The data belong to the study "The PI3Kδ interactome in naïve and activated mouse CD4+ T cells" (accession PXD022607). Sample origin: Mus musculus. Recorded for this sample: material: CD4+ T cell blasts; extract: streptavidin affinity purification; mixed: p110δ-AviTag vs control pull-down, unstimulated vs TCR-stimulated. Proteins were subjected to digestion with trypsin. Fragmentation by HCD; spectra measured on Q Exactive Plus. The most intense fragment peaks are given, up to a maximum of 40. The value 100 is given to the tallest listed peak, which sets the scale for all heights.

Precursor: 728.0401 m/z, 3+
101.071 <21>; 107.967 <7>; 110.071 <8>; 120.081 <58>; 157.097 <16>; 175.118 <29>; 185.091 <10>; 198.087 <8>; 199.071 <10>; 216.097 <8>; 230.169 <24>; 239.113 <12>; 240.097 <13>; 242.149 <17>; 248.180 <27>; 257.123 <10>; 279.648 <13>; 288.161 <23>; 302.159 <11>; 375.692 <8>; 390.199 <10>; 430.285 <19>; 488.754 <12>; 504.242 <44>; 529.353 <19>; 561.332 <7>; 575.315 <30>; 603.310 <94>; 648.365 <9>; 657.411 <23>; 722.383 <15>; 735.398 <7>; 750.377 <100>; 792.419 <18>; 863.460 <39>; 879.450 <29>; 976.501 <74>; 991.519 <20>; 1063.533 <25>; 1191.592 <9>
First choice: [TMT6plex]-C[Carbamidomethyl]NVFLQQSPSGSSATTLR, probability 99%
PTMs: a TMT 6/10/11-plex tag on the N-terminus and carbamidomethylation on C1
Chemical formula: C89[13C]4H153N26[15N]O31S
Calculated monoisotopic mass: 2181.1051 Da
Explained intensity: 79%
Bonds covered: 14 of 17
Protein match: Microtubule-actin cross-linking factor 1, isoforms 1/2/3/4 (Macf1, Q9QXZ0)
Location: 1115-1132
Organism: Mus musculus
Order taken from the database: A14-L17
Fragment assignments: Imm-Q (101.071), Imm-F (120.081), internal SP-CO (157.097), y1 (175.118), internal SP (185.091), internal QS-H2O (198.087), internal QS (216.097), whole tag (230.169), internal LQ (242.149), internal QQ (257.123), b1 (390.199), y10++ (488.754), b2 (504.242), y5 (561.332), a3 (575.315), b3 (603.310), y6 (648.365), a4 (722.383), y7 (735.398), b4 (750.377), y8 (792.419), b5 (863.460), y9 (879.450), y10 (976.501), b6 (991.519), y11 (1063.533), y12 (1191.592)